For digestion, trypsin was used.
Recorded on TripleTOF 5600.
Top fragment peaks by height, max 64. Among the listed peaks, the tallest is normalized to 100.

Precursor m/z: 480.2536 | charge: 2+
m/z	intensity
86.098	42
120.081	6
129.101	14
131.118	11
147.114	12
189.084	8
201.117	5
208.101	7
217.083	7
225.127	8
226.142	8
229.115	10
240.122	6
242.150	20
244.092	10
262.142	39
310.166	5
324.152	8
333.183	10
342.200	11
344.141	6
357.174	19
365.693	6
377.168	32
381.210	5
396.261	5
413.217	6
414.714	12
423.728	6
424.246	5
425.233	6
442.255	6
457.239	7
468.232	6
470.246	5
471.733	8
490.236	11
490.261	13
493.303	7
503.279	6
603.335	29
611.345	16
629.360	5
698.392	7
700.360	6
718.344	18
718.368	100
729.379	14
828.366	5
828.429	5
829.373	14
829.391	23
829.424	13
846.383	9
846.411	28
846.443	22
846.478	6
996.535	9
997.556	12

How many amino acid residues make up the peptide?
8 amino acid residues.

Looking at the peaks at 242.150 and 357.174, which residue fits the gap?
That is a gap of 115.024, so it matches aspartate (D) (residue mass 115.027).

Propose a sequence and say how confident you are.
IQDLIDDK (prob. 99%)

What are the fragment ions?
y6 (718.368), immonium L/I (86.098), y2 (262.142), y3 (377.168), y5 (603.335), y7 (846.411), y7-NH3 (829.391), b2 (242.150), b3 (357.174), y1-H2O (129.101), y1 (147.114), y7-H2O²⁺ (414.714), internal-DLI (342.200), internal-QD (244.092), b2-NH3 (225.127), y6-H2O (700.360)